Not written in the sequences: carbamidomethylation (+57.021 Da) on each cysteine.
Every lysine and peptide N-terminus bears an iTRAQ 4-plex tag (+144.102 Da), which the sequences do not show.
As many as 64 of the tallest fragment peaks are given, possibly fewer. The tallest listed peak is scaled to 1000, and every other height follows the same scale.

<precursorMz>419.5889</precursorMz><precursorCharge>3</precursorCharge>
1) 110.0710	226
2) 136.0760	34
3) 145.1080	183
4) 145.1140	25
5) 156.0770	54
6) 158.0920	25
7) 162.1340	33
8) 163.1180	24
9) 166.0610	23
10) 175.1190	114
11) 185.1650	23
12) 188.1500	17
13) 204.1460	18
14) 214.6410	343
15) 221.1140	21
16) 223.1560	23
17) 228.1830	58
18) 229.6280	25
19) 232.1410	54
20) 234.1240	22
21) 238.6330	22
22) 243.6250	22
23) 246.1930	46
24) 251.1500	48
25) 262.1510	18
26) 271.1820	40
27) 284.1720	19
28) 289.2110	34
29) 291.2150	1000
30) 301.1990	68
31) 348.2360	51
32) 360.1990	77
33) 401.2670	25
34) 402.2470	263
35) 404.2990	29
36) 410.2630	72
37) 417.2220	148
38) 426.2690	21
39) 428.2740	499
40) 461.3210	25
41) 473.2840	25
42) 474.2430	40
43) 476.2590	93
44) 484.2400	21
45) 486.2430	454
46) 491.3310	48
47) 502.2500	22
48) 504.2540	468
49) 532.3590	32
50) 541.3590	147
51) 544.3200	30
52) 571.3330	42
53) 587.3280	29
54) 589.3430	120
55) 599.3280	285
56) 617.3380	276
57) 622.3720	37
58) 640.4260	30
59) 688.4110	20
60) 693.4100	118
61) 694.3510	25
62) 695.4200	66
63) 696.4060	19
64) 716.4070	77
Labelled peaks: 291.2150 (y1+ +K) | 428.2740 (y2+ +H) | 214.6410 (y2++) | 541.3590 (y3+ +L) | 271.1820 (y3++) | 640.4260 (y4+ +V) | 232.1410 (b1+ +S) | 360.1990 (b2+ +Q) | 417.2220 (b3+ +G) | 504.2540 (b4+ +S) | 617.3380 (b5+ +L) | 716.4070 (b6+ +V) | 410.2630 (y2-H2O+) | 486.2430 (b4-H2O+) | 599.3280 (b5-H2O+) | 204.1460 (a1+) | 476.2590 (a4+) | 589.3430 (a5+) | 688.4110 (a6+) | 223.1560 (internal LH-CO) | 251.1500 (internal LH) | 110.0710 (imm H) | 145.1080 (whole tag)
Candidate sequences:
- SQGSLVLHK (prob. 99%)
PTMs: only the fixed ones
Chemical formula: C50[13C]6H97N15[15N]2O15
Theoretical neutral mass: 1255.7492 Da
Mass error: -3.4 ppm
Share of listed intensity explained: 73%
Bonds covered: 8 of 8
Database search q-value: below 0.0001
Protein: Ras-related protein Ral-B (Ralb, Q9JIW9)
Taxon: Mus musculus
Order taken from the database: none

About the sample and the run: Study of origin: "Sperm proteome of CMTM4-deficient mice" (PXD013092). The origin of the sample is Mus musculus. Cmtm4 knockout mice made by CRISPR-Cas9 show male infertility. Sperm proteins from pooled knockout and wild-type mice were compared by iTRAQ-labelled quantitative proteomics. The sample: material: sperm; itraq mix: Cmtm4 knockout and wild type. The enzyme used for digestion was trypsin. Mass spectrometer used: Q Exactive.